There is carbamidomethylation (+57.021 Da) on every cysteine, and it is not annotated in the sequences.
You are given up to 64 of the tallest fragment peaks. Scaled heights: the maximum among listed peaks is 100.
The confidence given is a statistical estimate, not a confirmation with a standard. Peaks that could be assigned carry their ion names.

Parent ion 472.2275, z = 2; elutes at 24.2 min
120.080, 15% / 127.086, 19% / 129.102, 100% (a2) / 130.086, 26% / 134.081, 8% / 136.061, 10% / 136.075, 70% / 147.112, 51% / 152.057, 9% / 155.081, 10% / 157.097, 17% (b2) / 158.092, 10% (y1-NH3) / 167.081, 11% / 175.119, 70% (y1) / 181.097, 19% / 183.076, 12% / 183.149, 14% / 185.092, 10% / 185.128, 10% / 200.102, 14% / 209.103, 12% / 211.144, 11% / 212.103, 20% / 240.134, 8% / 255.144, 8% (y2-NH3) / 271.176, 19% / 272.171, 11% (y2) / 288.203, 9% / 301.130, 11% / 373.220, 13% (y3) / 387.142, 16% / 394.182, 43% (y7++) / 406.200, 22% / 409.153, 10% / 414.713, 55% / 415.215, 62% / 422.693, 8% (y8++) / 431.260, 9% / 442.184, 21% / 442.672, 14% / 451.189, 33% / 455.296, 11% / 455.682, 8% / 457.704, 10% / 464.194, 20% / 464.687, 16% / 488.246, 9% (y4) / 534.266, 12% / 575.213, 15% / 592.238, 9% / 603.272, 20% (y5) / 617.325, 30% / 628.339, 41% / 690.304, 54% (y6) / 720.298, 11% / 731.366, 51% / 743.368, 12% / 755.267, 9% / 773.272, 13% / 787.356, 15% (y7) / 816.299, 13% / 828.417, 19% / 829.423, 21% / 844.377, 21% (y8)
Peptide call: VGPSDDTPR
Chance of being right: 99%
Competing matches: none
Mass error: -0.2 ppm
Share of listed intensity explained: 29%
Bond coverage: 8 of 8
From protein: Phosphoinositide 3-kinase regulatory subunit 4 (PIK3R4, Q99570)
Taxon: Homo sapiens
Neutral mass: 942.440 Da
Order taken from the database: none
Probably co-isolated: IPNGEANVK, 2+, precursor 471.26. Ions: 147.112 [y1], 211.144 [b2], 431.260 [y4], 617.325 [y6], 731.366 [y7], 828.417 [y8]

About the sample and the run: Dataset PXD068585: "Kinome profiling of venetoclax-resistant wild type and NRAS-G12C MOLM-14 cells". Biological source: Homo sapiens. Experimental condition: strain: MOLM-14; material: cells; genotype: NRAS G12C; extract: multiplexed kinase inhibitor bead enrichment. Enzyme used for proteolysis: trypsin. Acquired on Q Exactive HF with HCD.